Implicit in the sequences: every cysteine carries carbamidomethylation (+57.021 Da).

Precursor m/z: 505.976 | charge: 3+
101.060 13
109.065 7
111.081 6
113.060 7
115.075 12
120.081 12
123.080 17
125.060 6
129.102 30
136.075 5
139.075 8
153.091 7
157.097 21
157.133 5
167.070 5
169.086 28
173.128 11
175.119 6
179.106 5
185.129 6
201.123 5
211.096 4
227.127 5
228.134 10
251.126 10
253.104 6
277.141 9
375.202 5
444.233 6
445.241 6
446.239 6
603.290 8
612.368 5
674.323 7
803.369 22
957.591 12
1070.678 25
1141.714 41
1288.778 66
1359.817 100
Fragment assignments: 175.119 = y1 | 957.591 = y9 | 1070.678 = y10 | 1141.714 = y11 | 1288.778 = y12 | 1359.817 = y13 | 157.097 = b1 | 228.134 = b2 | 375.202 = b3 | 446.239 = b4 | 129.102 = a1 | 157.133 = internal-AI-CO | 185.129 = internal-AI | 120.081 = imm. F
Ranked matches: {"[Carbamyl]-IAFAITAIKGVGRR": 0.40}

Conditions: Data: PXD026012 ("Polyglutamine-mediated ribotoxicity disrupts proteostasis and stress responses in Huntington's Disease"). Organisms in this study: Homo sapiens and Mus musculus. The sample: method: HCD, Orbitrap MS/MS peak list (MaxQuant). Digestion enzyme: trypsin. Multiply charged fragments may be listed at their singly charged m/z, since the data were charge-deconvoluted.